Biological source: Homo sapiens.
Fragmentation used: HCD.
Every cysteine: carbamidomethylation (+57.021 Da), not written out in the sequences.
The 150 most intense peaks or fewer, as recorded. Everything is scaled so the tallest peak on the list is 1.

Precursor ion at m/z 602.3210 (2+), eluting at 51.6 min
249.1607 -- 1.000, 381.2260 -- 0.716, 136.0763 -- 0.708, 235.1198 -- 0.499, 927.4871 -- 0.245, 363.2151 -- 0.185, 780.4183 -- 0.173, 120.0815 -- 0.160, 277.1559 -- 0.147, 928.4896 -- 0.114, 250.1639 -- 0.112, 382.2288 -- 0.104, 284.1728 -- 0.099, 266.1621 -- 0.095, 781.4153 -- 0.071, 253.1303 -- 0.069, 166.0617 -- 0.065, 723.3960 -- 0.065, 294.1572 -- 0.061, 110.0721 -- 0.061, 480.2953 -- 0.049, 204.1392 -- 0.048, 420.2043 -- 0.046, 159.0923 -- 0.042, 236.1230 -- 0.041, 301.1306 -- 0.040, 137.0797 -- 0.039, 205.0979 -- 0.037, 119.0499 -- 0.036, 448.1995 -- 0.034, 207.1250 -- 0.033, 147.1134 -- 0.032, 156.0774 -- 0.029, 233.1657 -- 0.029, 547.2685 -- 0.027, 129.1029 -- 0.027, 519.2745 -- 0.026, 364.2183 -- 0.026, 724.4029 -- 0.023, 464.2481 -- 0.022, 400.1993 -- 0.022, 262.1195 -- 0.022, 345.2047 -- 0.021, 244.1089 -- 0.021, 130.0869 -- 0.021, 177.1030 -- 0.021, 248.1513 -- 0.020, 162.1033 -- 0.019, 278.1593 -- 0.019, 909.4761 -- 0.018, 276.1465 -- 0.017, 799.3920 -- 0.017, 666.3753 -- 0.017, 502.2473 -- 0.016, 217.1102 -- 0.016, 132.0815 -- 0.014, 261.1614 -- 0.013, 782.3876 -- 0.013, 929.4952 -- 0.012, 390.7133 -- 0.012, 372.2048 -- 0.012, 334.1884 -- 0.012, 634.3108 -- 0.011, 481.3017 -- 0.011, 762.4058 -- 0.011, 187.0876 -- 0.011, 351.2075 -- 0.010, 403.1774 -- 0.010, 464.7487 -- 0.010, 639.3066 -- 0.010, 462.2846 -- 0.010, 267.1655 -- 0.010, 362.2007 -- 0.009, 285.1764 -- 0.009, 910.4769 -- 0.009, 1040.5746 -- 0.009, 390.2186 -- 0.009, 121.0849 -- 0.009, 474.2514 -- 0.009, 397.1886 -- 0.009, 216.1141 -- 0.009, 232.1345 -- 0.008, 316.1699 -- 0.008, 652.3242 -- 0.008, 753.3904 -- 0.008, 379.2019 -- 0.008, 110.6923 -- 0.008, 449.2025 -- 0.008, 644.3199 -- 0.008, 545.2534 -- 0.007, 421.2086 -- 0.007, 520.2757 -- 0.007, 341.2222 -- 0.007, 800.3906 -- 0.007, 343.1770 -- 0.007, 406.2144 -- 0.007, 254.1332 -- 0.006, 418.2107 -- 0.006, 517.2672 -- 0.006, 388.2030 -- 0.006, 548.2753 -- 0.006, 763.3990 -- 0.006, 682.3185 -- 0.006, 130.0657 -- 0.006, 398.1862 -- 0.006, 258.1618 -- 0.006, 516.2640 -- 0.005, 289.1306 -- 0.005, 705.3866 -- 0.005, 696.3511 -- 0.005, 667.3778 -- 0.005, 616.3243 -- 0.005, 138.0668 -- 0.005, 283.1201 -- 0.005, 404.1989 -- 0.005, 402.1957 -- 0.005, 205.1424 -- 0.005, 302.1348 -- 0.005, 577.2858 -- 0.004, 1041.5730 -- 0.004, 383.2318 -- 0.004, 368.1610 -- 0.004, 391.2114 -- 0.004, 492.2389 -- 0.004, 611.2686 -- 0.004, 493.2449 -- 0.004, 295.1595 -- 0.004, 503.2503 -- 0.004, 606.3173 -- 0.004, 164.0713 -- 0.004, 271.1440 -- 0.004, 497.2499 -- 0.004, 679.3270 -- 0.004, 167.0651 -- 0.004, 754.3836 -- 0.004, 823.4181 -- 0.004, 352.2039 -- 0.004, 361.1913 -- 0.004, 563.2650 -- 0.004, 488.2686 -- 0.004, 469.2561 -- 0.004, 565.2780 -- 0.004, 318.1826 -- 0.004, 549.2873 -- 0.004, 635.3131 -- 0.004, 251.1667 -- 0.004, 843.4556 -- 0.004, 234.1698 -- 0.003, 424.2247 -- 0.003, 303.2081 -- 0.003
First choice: YIFGGWVPHK (99%)
Mods: none
Formula: C61H82N14O12
Precursor mass error: +3.1 ppm
Cleavages seen: 9 of 9
Stretches of unproven order: none
Matched peaks:
| m/z | ion |
|---|---|
| 110.0721 | immonium H |
| 120.0815 | immonium F |
| 121.0849 | immonium F+i |
| 129.1029 | y1-H2O |
| 130.0869 | y1-NH3 |
| 136.0763 | immonium Y |
| 137.0797 | immonium Y+i |
| 147.1134 | y1 |
| 159.0923 | immonium W |
| 177.1030 | int. FG-CO |
| 205.0979 | int. FG |
| 207.1250 | int. PH-CO |
| 216.1141 | int. GW-CO |
| 233.1657 | int. IF-CO |
| 234.1698 | int. IF-CO+i |
| 235.1198 | int. PH |
| 236.1230 | int. PH+i |
| 244.1089 | int. GW |
| 249.1607 | a2 |
| 250.1639 | a2+i |
| 251.1667 | a2+2i |
| 261.1614 | int. IF |
| 262.1195 | int. FGG |
| 266.1621 | y2-H2O |
| 267.1655 | y2-H2O+i |
| 277.1559 | b2 |
| 278.1593 | b2+i |
| 284.1728 | y2 |
| 285.1764 | y2+i |
| 301.1306 | int. GGW |
| 302.1348 | int. GGW+i |
| 318.1826 | int. IFG |
| 334.1884 | int. VPH |
| 343.1770 | int. GWV |
| 362.2007 | y6^2 |
| 363.2151 | y3-H2O |
| 364.2183 | y3-H2O+i |
| 381.2260 | y3 |
| 382.2288 | y3+i |
| 383.2318 | y3+2i |
| 390.7133 | y7^2 |
| 391.2114 | y7^2+i |
| 400.1993 | int. GGWV |
| 406.2144 | b3-H2O |
| 424.2247 | b3 |
| 448.1995 | int. FGGW |
| 449.2025 | int. FGGW+i |
| 462.2846 | y4-H2O |
| 464.2481 | y8^2 |
| 464.7487 | y8^2+i |
| 480.2953 | y4 |
| 481.3017 | y4+i |
| 666.3753 | y5 |
| 667.3778 | y5+i |
| 723.3960 | y6 |
| 724.4029 | y6+i |
| 763.3990 | y7-NH3 |
| 780.4183 | y7 |
| 781.4153 | y7+i |
| 823.4181 | b7 |
| 927.4871 | y8 |
| 928.4896 | y8+i |
| 929.4952 | y8+2i |
| 1040.5746 | y9 |
| 1041.5730 | y9+i |